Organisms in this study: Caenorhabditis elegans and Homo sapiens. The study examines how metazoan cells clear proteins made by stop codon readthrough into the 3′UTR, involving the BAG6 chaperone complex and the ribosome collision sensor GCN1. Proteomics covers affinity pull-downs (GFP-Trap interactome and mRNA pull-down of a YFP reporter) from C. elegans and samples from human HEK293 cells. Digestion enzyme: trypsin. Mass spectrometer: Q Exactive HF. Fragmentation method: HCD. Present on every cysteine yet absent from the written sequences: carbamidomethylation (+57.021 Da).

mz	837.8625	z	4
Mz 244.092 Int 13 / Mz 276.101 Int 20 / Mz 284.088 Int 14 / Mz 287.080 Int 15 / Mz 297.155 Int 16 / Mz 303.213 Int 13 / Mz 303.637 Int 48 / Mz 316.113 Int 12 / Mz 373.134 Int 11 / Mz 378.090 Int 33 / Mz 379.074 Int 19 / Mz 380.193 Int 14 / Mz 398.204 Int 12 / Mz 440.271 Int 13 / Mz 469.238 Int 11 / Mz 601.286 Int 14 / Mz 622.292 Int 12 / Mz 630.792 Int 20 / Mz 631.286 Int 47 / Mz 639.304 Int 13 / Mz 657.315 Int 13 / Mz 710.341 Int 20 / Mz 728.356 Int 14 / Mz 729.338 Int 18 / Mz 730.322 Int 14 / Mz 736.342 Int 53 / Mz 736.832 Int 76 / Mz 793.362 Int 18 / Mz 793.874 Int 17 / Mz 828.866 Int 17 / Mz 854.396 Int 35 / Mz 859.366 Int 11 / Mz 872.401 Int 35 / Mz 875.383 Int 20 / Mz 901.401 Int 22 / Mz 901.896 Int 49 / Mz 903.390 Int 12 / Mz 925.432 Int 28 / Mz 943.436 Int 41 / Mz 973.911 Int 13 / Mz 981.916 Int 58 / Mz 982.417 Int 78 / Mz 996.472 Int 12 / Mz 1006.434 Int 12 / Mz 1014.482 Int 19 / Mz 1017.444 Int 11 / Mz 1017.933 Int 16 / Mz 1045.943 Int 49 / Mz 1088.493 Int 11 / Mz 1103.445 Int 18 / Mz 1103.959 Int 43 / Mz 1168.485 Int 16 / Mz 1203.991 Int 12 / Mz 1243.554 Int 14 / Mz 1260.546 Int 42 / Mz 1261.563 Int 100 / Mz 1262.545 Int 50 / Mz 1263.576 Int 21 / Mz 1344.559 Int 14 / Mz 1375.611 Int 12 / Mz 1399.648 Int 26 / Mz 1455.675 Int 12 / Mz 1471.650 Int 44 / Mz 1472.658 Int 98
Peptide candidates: {"TPGAATASASGAAEDGACGCLPNPGTFEECHR(+0.98)K": "85%"}
Formula: C135H210N42O52S3
Explained intensity: 62%
From protein: Mitochondrial import receptor subunit TOM40 homolog (TOMM40, O96008)
Species: Homo sapiens
Order taken from the database: T1-A5, T6-S8, S10-G11, G19-C20, P24-T26, C30-K33
Fragment assignments: 601.286 [y4], 730.322 [y5], 859.366 [y6], 1006.434 [y7], 1261.563 [y10], 631.286 [y10++], 1375.611 [y11], 1472.658 [y12], 736.832 [y12++], 793.362 [y13++], 901.896 [y15++], 981.916 [y16++], 1017.444 [y17++], 1045.943 [y18++], 1103.445 [y19++], 398.204 [b5], 657.315 [b8], 728.356 [b9], 872.401 [b11], 943.436 [b12], 1014.482 [b13], 1243.554 [y10-H2O], 622.292 [y10-H2O++], 380.193 [b5-H2O], 639.304 [b8-H2O], 710.341 [b9-H2O], 854.396 [b11-H2O], 925.432 [b12-H2O], 996.472 [b13-H2O], 244.092 [internal DGA], 297.155 [internal PGAA], 316.113 [internal AED], 373.134 [internal AEDG], 378.090 [internal CGC], 469.238 [internal PGAATA], 982.417 [y16++ isotope]